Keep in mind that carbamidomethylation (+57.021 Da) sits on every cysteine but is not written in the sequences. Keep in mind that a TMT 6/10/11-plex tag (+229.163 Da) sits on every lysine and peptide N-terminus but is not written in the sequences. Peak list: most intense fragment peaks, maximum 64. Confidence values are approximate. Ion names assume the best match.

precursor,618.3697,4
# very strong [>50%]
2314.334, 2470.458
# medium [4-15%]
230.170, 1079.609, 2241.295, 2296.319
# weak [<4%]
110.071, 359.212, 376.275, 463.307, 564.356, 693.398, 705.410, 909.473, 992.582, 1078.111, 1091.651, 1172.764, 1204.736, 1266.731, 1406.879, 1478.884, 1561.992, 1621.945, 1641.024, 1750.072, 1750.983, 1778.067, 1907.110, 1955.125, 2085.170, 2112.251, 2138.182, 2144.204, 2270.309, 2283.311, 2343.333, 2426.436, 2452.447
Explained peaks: 376.275 = y1, 463.307 = y2, 564.356 = y3, 693.398 = y4, 909.473 = y6, 1266.731 = y7, 1478.884 = y9, 2112.251 = y12, 359.212 = b1, 992.582 = b4, 1091.651 = b5, 1204.736 = b6, 1561.992 = b7, 1778.067 = b9, 1907.110 = b10, 1750.072 = a9, 2470.458 = precursor, 230.170 = whole tag
Sequences that fit:
  EFKEVLKSEETSK: 0.90
Molecular formula: C100[13C]16H192N20[15N]4O33
Theoretical neutral mass: 2469.4502 Da
Mass error: -0.2 ppm
Intensity explained: 54%
Bonds covered: 9 of 12
From protein: Ubiquitin-conjugating enzyme E2 K (UBE2K, P61086)
Position in protein: 12-24
Organism: Homo sapiens
Neutral mass: 2469.450 Da

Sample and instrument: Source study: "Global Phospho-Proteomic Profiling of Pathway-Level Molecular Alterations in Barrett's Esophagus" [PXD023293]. The sample was obtained from Homo sapiens. The sample: material: esophageal biopsy; multiplexed: Barrett's esophagus, paired adjacent normal and non-Barrett's control biopsies. Digestion: trypsin. Analysis was carried out on Q Exactive HF-X. Fragments with a clear isotope pattern were recalculated as singly charged ions.